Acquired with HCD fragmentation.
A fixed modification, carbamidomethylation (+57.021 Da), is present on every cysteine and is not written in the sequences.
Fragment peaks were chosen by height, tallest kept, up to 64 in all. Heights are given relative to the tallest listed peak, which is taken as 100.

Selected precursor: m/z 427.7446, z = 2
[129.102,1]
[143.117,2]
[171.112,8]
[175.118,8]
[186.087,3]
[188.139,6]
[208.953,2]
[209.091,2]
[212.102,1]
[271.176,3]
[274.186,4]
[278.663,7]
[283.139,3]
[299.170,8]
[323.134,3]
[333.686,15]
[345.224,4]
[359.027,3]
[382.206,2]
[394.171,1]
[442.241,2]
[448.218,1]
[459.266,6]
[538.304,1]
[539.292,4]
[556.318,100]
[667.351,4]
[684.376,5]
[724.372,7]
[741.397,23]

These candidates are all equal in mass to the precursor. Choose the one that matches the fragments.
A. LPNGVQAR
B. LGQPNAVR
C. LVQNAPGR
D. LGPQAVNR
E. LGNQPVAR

Option B: LGQPNAVR. Matched b and y ions: 3 for A, 10 for B, 2 for C, 5 for D and 5 for E.

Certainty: near certain
Marked peaks: a2 (143.117) | b2 (171.112) | y1 (175.118) | internal-GQ (186.087) | internal-PN (212.102) | a3 (271.176) | y2 (274.186) | y5++ (278.663) | internal-GQP (283.139) | b3 (299.170) | y3 (345.224) | internal-PNAV (382.206) | y4-NH3 (442.241) | y4 (459.266) | y5-NH3 (539.292) | y5 (556.318) | y6-NH3 (667.351) | y6 (684.376) | y7-NH3 (724.372) | y7 (741.397)